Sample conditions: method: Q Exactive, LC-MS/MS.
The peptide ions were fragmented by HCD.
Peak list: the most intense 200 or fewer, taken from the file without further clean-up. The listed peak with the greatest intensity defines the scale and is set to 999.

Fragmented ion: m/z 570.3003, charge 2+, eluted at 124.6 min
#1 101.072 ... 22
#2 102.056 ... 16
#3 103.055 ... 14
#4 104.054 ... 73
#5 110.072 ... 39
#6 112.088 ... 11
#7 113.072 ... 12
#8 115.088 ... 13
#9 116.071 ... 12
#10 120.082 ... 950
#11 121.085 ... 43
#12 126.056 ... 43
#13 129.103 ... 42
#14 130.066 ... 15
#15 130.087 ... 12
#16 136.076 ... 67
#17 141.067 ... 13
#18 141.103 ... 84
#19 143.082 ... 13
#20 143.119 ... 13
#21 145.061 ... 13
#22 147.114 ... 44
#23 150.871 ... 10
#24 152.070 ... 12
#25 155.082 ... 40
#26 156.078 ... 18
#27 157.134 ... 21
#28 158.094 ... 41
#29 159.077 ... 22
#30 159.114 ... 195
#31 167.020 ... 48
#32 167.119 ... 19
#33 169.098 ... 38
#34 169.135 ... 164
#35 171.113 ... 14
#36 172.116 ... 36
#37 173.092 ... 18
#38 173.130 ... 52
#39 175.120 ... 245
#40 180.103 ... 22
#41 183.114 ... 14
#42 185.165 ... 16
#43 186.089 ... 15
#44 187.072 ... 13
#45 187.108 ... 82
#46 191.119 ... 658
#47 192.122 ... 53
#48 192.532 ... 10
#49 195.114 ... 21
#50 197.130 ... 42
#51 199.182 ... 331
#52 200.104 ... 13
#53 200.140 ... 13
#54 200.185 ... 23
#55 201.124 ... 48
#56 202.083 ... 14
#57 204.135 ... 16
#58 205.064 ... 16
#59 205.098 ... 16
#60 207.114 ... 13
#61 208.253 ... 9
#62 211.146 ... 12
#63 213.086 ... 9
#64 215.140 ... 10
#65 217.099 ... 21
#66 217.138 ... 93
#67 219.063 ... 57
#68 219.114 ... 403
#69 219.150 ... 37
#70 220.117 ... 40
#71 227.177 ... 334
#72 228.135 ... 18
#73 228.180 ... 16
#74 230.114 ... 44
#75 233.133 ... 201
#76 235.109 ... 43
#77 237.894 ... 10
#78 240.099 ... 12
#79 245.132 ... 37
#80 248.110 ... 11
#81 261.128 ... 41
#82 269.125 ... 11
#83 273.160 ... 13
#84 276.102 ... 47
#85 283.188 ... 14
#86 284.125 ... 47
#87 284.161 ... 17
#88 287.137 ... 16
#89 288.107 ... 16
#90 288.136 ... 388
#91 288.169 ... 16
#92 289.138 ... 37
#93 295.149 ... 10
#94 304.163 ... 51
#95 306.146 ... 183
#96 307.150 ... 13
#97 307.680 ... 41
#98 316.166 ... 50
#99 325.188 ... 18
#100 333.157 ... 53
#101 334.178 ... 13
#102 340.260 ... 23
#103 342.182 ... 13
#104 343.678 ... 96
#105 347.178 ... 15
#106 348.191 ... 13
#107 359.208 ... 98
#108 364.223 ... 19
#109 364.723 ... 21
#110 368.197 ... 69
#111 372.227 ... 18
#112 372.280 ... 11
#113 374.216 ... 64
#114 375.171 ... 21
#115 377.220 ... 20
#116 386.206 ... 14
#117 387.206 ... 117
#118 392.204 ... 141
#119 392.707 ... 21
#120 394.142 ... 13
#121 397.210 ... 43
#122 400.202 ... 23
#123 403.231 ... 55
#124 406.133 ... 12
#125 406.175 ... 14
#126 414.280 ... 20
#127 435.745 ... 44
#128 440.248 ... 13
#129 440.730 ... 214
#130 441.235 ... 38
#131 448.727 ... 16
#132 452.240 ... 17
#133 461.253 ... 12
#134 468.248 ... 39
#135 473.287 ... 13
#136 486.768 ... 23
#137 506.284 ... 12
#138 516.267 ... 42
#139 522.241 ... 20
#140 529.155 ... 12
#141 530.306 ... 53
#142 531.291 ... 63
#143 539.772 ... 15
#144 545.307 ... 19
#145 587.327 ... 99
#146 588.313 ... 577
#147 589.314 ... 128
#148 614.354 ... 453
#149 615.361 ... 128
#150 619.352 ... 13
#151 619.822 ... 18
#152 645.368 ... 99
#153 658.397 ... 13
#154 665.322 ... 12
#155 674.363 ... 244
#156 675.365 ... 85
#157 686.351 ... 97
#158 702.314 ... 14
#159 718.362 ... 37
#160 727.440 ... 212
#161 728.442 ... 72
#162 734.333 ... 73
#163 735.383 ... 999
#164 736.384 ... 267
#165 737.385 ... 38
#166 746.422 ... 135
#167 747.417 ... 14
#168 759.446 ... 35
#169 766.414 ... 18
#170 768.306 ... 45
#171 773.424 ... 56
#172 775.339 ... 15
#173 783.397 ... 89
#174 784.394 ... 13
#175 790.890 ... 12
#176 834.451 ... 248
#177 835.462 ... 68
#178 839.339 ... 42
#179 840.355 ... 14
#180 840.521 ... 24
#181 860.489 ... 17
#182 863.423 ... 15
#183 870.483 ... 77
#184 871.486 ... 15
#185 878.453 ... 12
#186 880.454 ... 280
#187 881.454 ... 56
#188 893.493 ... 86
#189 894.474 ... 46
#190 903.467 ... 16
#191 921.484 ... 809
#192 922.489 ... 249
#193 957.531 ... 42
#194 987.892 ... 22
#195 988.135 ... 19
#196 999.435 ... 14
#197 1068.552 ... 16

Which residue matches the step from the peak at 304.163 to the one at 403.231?
Taking the difference yields 99.068, in agreement with valine (V), residue mass 99.068.

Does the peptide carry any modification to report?
Modifications to report: none.

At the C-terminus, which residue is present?
R, that is, arginine.

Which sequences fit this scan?
AFSVFGQVER (99%)

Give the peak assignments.
735.383: y6, 120.082: Imm-F, 921.484: y8, 191.119: a2, 588.313: y5, 219.114: b2, 288.136: b3-H2O, 736.384: y6 M+1, 922.489: y8 M+1, 834.451: y7, 175.120: y1, 159.114: int. SV-CO, 306.146: b3, 589.314: y5 M+1, 387.206: b4-H2O, 187.108: int. SV, 368.197: y6++, 835.462: y7 M+1, 531.291: y4, 403.231: y3, 192.122: a2 M+1, 333.157: int. FGQ, 304.163: y2, 316.166: int. FSV-H2O, 235.109: int. FS, 121.085: Imm-F M+1, 158.094: y1-NH3, 220.117: b2 M+1, 169.098: int. SV-H2O, 737.385: y6 M+2, 718.362: y6-NH3, 289.138: b3-H2O M+1, 101.072: Imm-Q, 217.099: int. FS-H2O, 228.135: int. QV, 452.240: y8-H2O++, 903.467: y8-H2O, 287.137: y2-NH3, 205.098: int. FG, 1068.552: y9, 102.056: Imm-E, 186.089: int. GQ, 386.206: y3-NH3, 307.150: b3 M+1, 334.178: int. FSV, 207.114: int. FS-CO, 200.140: int. QV-CO, 112.088: Imm-R-NH3

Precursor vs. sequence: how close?
The computed m/z is 570.2958; the error is therefore +7.8 ppm.

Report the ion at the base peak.
m/z 735.383, ion y6, the last 6 residues (FGQVER), charge 1+.

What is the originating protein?
Non-POU domain-containing octamer-binding protein (NONO, Q15233), residues 167 to 176.

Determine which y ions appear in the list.
y1, y2, y3, y4, y5, y6, y7, y8 and y9.